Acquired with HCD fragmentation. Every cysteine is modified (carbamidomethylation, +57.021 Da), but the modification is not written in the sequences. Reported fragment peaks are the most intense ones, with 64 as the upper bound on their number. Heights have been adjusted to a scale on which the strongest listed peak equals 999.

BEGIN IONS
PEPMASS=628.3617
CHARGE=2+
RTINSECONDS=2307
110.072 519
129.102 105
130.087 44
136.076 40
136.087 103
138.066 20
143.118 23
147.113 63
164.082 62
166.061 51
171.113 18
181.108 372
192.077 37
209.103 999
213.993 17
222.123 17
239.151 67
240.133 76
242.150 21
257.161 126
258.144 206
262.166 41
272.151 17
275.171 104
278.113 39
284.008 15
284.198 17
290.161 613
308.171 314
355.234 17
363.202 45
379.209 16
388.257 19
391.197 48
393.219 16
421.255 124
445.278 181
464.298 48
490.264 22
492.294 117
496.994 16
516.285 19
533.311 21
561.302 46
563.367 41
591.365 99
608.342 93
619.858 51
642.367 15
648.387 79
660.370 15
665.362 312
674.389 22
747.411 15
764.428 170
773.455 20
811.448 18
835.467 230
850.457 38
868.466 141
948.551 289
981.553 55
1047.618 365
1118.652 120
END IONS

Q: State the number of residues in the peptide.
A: It has 12 residues.

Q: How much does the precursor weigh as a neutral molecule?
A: With 1.00728 as the proton mass, (m/z − 1.00728) × 2 = 1254.709 Da.

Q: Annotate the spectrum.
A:
209.103  b2
290.161  b3-H2O
110.072  Imm-H
181.108  a2
1047.618  y10
308.171  b3
665.362  y6
948.551  y9
835.467  y8
258.144  y2-NH3
445.278  y4
764.428  y7
868.466  b9
257.161  y2-H2O
421.255  b4
1118.652  y11
492.294  b5
129.102  y1-H2O
275.171  y2
591.365  b6
608.342  y5
648.387  b7
147.113  y1
981.553  b10
391.197  internal AVGY
464.298  a5
130.087  y1-NH3
563.367  a6
136.076  Imm-Y
278.113  internal GYG
850.457  b9-H2O
143.118  internal AV-CO
242.150  internal IQ
388.257  y3
171.113  internal AV
811.448  b8
355.234  internal AVLA
284.198  internal AVL
747.411  y7-NH3

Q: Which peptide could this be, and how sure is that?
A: HAVLAVGYGIQK
Estimated confidence: 99%

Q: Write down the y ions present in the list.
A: y1, y2, y3, y4, y5, y6, y7, y8, y9, y10 and y11.